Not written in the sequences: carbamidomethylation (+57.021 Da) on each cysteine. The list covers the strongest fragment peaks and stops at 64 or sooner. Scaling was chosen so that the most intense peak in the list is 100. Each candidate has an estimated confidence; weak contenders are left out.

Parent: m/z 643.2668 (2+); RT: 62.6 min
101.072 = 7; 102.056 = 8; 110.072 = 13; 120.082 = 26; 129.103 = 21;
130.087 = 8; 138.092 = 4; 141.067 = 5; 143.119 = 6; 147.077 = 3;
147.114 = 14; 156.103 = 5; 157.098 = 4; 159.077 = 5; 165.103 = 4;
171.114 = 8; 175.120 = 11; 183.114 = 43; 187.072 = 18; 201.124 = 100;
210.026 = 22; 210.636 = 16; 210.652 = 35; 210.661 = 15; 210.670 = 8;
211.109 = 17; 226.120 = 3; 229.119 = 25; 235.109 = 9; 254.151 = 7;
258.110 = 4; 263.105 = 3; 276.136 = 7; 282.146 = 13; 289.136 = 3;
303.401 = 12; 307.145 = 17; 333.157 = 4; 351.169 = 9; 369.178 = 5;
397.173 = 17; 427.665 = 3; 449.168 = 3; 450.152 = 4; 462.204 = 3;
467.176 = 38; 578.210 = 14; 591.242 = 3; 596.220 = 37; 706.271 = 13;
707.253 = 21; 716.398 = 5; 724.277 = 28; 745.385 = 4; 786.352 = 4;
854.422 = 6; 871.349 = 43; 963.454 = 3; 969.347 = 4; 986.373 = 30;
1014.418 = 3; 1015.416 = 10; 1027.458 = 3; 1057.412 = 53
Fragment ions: y1 +K = 147.114, y2 +C = 307.145, y3 +C = 467.176, y4 +E = 596.220, y5 +Q = 724.277, y6 +F = 871.349, y7 +D = 986.373, y8 +A = 1057.412, b2 +EV = 229.119, y1-H2O = 129.103, y1-NH3 = 130.087, y2-H2O = 289.136, y3-H2O = 449.168, y3-NH3 = 450.152, y4-H2O = 578.210, y5-H2O = 706.271, y5-NH3 = 707.253, y6-NH3++ = 427.665, y7-NH3 = 969.347, b2-H2O = 211.109, b3-H2O = 282.146, b4-H2O = 397.173, a1 = 102.056, a2 = 201.124, internal VA-CO = 143.119, internal AD-CO = 159.077, internal VA = 171.114, internal AD = 187.072, internal DF-CO = 235.109, internal QE = 258.110, internal DF = 263.105, internal FQ = 276.136, internal ADFQ = 462.204, immonium Q = 101.072, immonium F = 120.082
Candidates: {"EVADFQECCK": "99%"}
Elemental formula: C52H80N14O20S2 | Calculated monoisotopic mass: 1284.5115 Da | Share of listed intensity explained: 70% | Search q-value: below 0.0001

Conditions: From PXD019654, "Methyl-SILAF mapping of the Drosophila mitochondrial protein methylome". The origin of the sample is Drosophila melanogaster. The digest was prepared with trypsin. The experiment used HCD for fragmentation.